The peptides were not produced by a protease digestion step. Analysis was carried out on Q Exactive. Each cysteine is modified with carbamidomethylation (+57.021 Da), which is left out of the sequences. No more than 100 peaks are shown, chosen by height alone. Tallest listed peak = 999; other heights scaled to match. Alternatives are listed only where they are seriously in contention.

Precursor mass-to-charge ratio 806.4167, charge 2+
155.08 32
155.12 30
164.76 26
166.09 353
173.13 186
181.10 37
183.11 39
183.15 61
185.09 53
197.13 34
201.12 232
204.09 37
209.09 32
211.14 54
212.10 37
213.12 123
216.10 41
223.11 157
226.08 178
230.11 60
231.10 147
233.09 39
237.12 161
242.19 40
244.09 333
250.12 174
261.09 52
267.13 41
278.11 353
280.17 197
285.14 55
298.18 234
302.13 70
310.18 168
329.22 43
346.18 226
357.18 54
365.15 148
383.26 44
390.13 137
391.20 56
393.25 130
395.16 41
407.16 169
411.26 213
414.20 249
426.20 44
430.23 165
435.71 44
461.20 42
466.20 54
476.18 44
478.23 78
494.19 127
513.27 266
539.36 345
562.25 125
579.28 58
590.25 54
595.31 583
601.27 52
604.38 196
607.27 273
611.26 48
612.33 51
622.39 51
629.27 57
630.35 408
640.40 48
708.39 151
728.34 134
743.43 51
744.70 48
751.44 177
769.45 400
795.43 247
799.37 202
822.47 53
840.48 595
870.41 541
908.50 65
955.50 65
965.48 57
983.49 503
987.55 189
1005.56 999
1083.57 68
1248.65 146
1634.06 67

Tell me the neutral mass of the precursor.
1610.819 Da, from (m/z − 1.00728) × 2.

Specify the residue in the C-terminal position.
Phenylalanine (F)

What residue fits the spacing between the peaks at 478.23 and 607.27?
The difference is 129.04, which corresponds to glutamate (E), residue mass 129.04.

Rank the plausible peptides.
LSYNEPLSLKTEAF [99%]

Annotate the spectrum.
y1 at 166.09, y2 at 237.12, y5 at 595.31, y6 at 708.39, y7 at 795.43, y8 at 908.50, y9 at 1005.56, y11 at 1248.65, b2 at 201.12, b4 at 478.23, b5 at 607.27, y9-H2O at 987.55, b2-H2O at 183.11, b3-H2O at 346.18, b4-NH3 at 461.20, b5-NH3 at 590.25, a2 at 173.13, a5 at 579.28, internal PLS-H2O at 280.17, internal PLS at 298.18, internal TEA at 302.13, internal SLK at 329.22, internal SYN at 365.15, internal YNE at 407.16, internal PLSL at 411.26, internal KTEA at 430.23, internal SYNE at 494.19, internal PLSLK at 539.36, internal PLSLKT at 640.40

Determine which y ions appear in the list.
y1, y2, y5, y6, y7, y8, y9 and y11.

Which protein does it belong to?
CD180 antigen (Cd180, Q62192, Mus musculus), residues 403 to 416.